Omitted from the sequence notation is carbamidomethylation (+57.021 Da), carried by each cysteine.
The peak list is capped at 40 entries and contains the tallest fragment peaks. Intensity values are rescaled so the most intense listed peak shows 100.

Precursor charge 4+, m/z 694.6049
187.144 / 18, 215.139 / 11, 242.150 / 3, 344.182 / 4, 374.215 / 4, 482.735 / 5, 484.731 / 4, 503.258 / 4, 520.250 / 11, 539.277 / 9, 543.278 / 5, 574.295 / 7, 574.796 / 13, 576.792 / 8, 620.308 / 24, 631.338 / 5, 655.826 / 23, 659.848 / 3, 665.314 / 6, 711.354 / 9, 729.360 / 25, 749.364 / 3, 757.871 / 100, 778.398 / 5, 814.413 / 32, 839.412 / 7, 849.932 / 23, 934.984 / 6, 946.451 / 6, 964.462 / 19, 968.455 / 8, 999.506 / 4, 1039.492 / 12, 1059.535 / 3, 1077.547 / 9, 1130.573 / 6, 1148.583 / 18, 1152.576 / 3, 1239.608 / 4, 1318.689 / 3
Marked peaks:
187.144 a2
215.139 b2
242.150 internal-GLA
344.182 b3
374.215 y3
484.731 y8^2
503.258 y4
520.250 y9^2
543.278 y15^3
574.295 y5
576.792 y10^2
620.308 y11^2
655.826 y12^2
665.314 b6
711.354 y6
729.360 y13^2
749.364 y14-NH3^2
757.871 y14^2
778.398 b7
814.413 y15^2
839.412 y7
849.932 y16^2
934.984 y18^2
946.451 b9-H2O
964.462 b9
968.455 y8
999.506 y19^2
1039.492 y9
1059.535 b10-H2O
1077.547 b10
1130.573 b11-H2O
1148.583 b11
1152.576 y10
1239.608 y11
1318.689 b13
Rank 1: TLETGYLEGLALGFASLAEQHAEAQR 99%
Mods: none
Chemical formula: C122H191N33O41
Monoisotopic mass: 2774.3875 Da
Cleavages seen: 20 of 25

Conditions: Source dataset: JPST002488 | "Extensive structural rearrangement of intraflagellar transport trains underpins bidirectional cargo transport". Taxonomy: Chlamydomonas reinhardtii. Protease for the digest: trypsin. Instrument | Orbitrap Eclipse.